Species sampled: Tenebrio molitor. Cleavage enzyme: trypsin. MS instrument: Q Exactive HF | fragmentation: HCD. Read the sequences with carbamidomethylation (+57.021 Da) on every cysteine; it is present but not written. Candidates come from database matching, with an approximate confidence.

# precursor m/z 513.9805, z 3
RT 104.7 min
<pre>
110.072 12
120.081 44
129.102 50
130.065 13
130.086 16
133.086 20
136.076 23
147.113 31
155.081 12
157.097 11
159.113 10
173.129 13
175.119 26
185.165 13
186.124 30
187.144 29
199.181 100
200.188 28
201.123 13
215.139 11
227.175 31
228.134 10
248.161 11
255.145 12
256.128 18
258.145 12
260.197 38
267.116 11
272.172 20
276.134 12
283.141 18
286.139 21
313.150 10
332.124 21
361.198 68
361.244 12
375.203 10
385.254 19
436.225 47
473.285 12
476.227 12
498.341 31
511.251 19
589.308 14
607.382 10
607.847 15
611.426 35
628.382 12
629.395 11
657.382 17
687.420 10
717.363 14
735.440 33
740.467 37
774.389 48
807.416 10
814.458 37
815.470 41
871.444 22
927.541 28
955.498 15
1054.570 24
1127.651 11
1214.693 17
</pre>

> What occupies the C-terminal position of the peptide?
Lysine, i.e. K.

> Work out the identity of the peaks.
129.102 -> y_1-H2O; 130.086 -> y_1-NH3; 147.113 -> y_1; 199.181 -> a_2; 227.175 -> b_2; 260.197 -> y_2; 607.847 -> y_10 2+; 628.382 -> y_5; 657.382 -> y_11 2+; 814.458 -> y_6; 927.541 -> y_7; 1127.651 -> y_9; 1214.693 -> y_10

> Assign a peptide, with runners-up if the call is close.
LIVSSLLWRPDLK
Est. probability: 99%
Further peaks fit a co-eluting peptide: DGLELLLPR [z=2] - 175.119 -> y_1; 272.172 -> y_2; 286.139 -> b_3; 385.254 -> y_3; 498.341 -> y_4; 611.426 -> y_5; 740.467 -> y_6